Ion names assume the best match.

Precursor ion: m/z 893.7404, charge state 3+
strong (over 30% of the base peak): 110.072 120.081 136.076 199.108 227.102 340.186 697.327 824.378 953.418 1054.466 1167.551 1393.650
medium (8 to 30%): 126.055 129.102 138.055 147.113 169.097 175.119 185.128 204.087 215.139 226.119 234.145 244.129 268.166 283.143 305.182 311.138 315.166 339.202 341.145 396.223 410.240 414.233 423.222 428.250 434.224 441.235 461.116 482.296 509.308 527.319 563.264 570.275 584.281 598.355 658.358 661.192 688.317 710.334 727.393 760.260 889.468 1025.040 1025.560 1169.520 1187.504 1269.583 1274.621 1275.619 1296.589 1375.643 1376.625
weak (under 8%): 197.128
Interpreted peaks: 147.113 = y1 +K, 234.145 = y2 +S, 305.182 = y3 +A, 434.224 = y4 +E, 563.264 = y5 +E, 710.334 = y6 +F, 824.378 = y7 +N, 953.418 = y8 +E, 1054.466 = y9 +T, 1167.551 = y10 +L, 584.281 = y10(2+), 1296.589 = y11 +E, 1393.650 = y12 +P, 697.327 = y12(2+), 185.128 = b2 +LA, 428.250 = b5 +TAA, 527.319 = b6 +V, 598.355 = b7 +A, 727.393 = b8 +E, 1187.504 = b12, 129.102 = y1-18, 1375.643 = y12-18, 1376.625 = y12-17, 688.317 = y12-18(2+), 268.166 = b3-18, 339.202 = b4-18, 410.240 = b5-18, 509.308 = b6-18, 197.128 = internal-VP, 199.108 = internal-PE-28, 215.139 = internal-LT, 226.119 = internal-ATA-18, 227.102 = internal-PE, 244.129 = internal-ATA, 315.166 = internal-ATAA, 340.186 = internal-PEL, 441.235 = internal-PELT, 461.116 = internal-DDDD, 570.275 = internal-PELTE, 120.081 = imm. F
Matches:
1) LATAAVAEDDDDVPELTENFEEASK (0.99)
Mods: none
Formula: C113H175N27O48
Monoisotopic mass: 2678.2083 Da
Error: -3.3 ppm
Intensity explained: 74%
Cleavages seen: 18 of 24
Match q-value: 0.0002
Source protein: Transcription factor BTF3 (AaeL_AAEL012271, A6KWA6)
Position in protein: 116-140
Organism: Aedes aegypti

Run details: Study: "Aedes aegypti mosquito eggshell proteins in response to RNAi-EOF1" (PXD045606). The biological source of the sample is Aedes aegypti aegypti. Enzymatic digestion was performed using trypsin. The mass spectrometer used for acquisition was Q Exactive Plus.